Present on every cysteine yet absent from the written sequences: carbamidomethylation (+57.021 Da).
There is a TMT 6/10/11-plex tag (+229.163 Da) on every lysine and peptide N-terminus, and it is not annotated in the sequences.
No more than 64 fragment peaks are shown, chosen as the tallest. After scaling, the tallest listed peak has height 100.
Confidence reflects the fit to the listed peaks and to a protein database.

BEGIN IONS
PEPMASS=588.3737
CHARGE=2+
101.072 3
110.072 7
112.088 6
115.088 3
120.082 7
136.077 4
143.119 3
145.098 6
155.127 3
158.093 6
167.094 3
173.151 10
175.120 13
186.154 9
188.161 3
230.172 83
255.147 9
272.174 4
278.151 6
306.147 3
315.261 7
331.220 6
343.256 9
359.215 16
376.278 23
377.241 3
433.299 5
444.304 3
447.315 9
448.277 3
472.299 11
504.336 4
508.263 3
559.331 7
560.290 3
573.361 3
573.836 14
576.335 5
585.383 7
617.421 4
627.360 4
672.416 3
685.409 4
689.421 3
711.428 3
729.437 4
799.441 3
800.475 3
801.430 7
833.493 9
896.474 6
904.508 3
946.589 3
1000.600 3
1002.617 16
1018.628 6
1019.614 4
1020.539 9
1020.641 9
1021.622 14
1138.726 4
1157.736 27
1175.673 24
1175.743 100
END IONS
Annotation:
* 230.172 = tag ion
* 315.261 = a1
* 343.256 = b1
* 376.278 = y1
* 444.304 = a2
* 447.315 = y2
* 472.299 = b2
* 504.336 = y3
* 559.331 = b3
* 617.421 = y4
* 672.416 = b4
* 711.428 = b5-H2O
* 729.437 = b5
* 800.475 = b6
* 833.493 = y6
* 1175.743 = precursor
ID: IESLGAK - 99%
Mods: only the fixed ones
Calculated mass: 1174.7327 Da
Precursor error: +0.1 ppm
Share of listed intensity explained: 46%
Bonds covered: 6 of 6
Observed mass: 1174.733 Da
Cleavage: one end was not made by the enzyme
Residues whose order the peaks leave open: none

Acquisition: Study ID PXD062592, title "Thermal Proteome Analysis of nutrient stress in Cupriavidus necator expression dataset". Sample from Cupriavidus necator H16. The sample: strain: H16; material: cells. Proteins were subjected to digestion with trypsin. What were the spectra measured on? Q Exactive. These are deconvoluted peaks, so an ion of higher charge, the precursor included, can appear at its 1+ m/z.